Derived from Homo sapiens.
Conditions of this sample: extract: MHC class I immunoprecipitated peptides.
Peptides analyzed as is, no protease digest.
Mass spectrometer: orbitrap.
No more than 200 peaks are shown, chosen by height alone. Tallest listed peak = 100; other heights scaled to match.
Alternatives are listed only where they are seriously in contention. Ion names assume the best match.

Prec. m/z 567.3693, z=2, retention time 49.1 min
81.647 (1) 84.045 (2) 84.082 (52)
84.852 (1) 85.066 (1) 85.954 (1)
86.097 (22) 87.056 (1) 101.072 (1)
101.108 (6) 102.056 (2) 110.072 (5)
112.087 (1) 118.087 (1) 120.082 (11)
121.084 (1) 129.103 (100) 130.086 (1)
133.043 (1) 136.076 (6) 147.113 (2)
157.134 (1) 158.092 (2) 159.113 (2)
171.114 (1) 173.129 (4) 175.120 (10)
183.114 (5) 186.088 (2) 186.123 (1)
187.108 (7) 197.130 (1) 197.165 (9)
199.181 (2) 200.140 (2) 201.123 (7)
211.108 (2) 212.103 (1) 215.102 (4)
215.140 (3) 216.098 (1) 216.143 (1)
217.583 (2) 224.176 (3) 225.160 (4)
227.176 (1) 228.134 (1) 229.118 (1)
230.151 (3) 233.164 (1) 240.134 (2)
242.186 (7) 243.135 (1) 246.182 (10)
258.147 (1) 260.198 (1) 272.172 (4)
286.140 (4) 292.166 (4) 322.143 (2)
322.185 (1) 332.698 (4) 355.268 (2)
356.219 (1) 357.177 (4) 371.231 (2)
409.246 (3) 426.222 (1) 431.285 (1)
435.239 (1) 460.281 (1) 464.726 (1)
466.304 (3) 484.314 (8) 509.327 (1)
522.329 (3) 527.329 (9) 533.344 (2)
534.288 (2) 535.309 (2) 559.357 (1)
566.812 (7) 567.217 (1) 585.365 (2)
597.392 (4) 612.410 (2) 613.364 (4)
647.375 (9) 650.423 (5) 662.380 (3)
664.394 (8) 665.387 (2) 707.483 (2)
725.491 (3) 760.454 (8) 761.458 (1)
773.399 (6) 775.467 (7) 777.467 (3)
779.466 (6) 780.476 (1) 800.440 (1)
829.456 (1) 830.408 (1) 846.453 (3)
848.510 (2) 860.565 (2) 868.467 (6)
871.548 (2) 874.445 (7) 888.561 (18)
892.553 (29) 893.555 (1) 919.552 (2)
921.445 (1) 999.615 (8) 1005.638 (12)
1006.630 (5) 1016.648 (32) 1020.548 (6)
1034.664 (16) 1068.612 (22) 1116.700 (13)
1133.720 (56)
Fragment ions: y(1) +V 118.09; y(2) +K 246.18; y(3) +Y 409.25; y(4) +L 522.33; y(5) +K 650.42; y(6) +E 779.47; y(7) +L 892.55; y(8) +L 1005.64; b(2) +KL 242.19; b(3) +L 355.27; b(4) +E 484.31; b(5) +K 612.41; b(6) +L 725.49; b(7) +Y 888.56; b(8) +K 1016.65; b(2)-H2O 224.18; b(2)-NH3 225.16; b(4)-H2O 466.30; b(6)-H2O 707.48; b(8)-NH3 999.62; a(1) 101.11; a(7) 860.57; internal-LLE 356.22; internal-LEK 371.23; internal-KLYK 533.34; imm. E-H2O 84.05; imm. K-NH3 84.08; imm. L/I 86.10; imm. E 102.06; imm. Y 136.08; y(6) M+1 780.48; y(7) M+1 893.56
Plausible peptides:
1. KLLEKLYKV (confidence 0.99)
Modified residues: none
Chemical formula: C55H96N12O13
Precursor error: +1.8 ppm
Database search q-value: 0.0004
Protein match: Probable E3 ubiquitin-protein ligase HERC3 (HERC3, Q15034)
Position in protein: 592-600
Observed mass: 1132.724 Da